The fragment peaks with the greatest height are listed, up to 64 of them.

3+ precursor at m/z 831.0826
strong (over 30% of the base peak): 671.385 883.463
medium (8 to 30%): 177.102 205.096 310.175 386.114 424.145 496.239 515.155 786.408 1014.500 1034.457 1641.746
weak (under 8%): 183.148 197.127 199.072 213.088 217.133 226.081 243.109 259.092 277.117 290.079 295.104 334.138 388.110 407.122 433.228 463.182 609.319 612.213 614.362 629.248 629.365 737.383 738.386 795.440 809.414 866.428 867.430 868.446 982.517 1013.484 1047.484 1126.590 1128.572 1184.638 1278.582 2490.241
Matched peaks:
614.362 → y5
671.385 → y6 +G
786.408 → y7 +D
883.463 → y8 +P
982.517 → y9 +V
1184.638 → y11 +TT
205.096 → b2 +GF
334.138 → b3 +E
463.182 → b4 +E
866.428 → y8-NH3
433.228 → y8-H2O^2
177.102 → a2
197.127 → int. VP
213.088 → int. PD
259.092 → int. EE
277.117 → int. FE
629.365 → int. PLTGFL
867.430 → y8-NH3 13C
Possible sequences: {"GFEESEPLTGFLTTVPDGPTQLR": 0.90}
Mods: none
Precursor error: -0.7 ppm
Intensity explained: 49%
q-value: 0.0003
From protein: Tenascin-X (TNXB, P22105)
Precursor neutral mass: 2490.226 Da

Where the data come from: organism=Homo sapiens. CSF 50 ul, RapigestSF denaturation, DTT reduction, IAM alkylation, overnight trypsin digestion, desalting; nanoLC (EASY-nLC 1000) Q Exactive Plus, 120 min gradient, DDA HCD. Recorded for this sample: material: cerebrospinal fluid. Enzymatic digestion was performed using trypsin. Fragment peaks have been charge-reduced to 1+ wherever their charge could be determined.